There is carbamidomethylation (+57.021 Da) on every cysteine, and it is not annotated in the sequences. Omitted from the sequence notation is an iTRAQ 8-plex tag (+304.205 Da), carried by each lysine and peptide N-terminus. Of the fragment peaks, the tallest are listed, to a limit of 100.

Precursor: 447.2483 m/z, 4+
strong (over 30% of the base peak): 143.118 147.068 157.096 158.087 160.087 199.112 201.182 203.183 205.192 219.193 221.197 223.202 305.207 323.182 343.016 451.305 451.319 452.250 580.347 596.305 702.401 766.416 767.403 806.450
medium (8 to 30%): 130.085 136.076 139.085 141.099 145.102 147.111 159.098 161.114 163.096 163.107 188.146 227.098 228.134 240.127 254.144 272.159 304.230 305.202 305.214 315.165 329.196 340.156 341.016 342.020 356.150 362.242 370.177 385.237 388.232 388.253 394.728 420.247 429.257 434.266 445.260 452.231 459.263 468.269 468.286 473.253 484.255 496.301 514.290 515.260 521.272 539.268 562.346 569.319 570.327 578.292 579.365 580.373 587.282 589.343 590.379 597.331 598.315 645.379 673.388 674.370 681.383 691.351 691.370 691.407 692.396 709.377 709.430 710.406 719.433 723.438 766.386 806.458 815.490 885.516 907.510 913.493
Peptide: M[Oxidation]SGLGLTPEEK
Certainty: confident, 99%
Modified residues: oxidation on M1 | Formula: C63[13C]14H132N18[15N]2O25S | Share of listed intensity explained: 16% | Backbone bonds with an ion: 6 of 10 | Order taken from the database: S2-G3, L4-G5, P8-E10
Peak labels: {"y(1)": 451.32, "y(4)": 806.46, "y(5)": 907.51, "b(1)": 452.25, "b(3)": 596.31, "b(5)": 766.42, "y(2)-H2O": 562.35, "y(4)-H2O 2+": 394.73, "b(2)-H2O": 521.27, "b(3)-H2O": 578.29, "b(4)-H2O": 691.37, "cleaved tag": 305.21}

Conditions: The sample was sourced from Felis catus. enzyme=trypsin. Instrument of acquisition: TripleTOF 5600.